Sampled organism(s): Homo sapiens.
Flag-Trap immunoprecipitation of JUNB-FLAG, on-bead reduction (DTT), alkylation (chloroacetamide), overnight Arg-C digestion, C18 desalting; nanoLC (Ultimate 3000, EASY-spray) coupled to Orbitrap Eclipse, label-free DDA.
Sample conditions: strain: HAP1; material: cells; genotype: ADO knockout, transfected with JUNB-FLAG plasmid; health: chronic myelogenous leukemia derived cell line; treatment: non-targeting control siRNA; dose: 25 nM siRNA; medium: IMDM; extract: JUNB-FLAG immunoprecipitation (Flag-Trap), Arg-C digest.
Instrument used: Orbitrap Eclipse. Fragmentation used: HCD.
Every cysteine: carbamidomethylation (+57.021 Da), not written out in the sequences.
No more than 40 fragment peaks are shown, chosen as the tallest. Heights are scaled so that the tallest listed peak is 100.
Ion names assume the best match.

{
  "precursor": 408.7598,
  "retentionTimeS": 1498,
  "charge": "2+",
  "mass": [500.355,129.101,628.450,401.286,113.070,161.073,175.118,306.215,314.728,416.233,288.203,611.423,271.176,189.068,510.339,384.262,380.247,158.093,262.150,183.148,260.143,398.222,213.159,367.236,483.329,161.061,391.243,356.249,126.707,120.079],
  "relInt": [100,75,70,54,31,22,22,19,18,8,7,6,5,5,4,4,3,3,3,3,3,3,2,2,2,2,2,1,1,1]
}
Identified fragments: 175.118 (y1), 288.203 (y2), 401.286 (y3), 500.355 (y4), 628.450 (y5), 314.728 (y5²⁺), 380.247 (y6²⁺), 189.068 (b2), 416.233 (b4), 158.093 (y1-NH3), 271.176 (y2-NH3), 384.262 (y3-NH3), 483.329 (y4-NH3), 611.423 (y5-NH3), 306.215 (y5-NH3²⁺), 398.222 (b4-H2O), 161.073 (a2), 213.159 (int VL), 260.143 (int MK)
Best hit: GMKVLLR (0.99)
Mods: none
Molecular formula: C36H69N11O8S
Theoretical neutral mass: 815.5051 Da
Precursor mass error: -0.1 ppm
Share of listed intensity explained: 74%
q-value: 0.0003
Protein's organism: Homo sapiens
Neutral mass: 815.505 Da
Residues whose order the peaks leave open: none